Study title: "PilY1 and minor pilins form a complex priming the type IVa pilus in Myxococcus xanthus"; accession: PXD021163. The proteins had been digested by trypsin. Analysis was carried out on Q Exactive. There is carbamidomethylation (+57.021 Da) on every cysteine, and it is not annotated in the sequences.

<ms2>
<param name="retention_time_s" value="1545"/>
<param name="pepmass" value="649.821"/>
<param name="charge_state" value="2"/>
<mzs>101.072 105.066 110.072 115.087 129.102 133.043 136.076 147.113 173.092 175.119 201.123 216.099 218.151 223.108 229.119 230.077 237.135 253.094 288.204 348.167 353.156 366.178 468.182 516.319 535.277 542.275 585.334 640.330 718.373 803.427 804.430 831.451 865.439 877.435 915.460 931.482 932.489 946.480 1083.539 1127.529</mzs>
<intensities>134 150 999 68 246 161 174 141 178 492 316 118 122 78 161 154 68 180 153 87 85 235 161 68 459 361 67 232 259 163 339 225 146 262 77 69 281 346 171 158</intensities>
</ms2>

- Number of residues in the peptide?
  11 amino acid residues.

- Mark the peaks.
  [(101.072, "imm. Q"), (110.072, "imm. H"), (175.119, "y1"), (201.123, "int. IS"), (216.099, "b2"), (229.119, "int. DI"), (253.094, "int. HD"), (288.204, "y2"), (353.156, "b3"), (366.178, "int. HDI"), (468.182, "b4"), (516.319, "y4"), (542.275, "y9 2+"), (718.373, "y6"), (831.451, "y7"), (946.480, "y8"), (1083.539, "y9")]

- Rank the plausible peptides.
  SQHDISN[Deamidated]EVIR
ID confidence: firm

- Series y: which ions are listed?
  y1, y2, y4, y6, y7, y8 and y9.

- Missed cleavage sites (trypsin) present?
  None were missed.

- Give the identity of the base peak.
  It is imm. H at m/z 110.072: the immonium ion of histidine.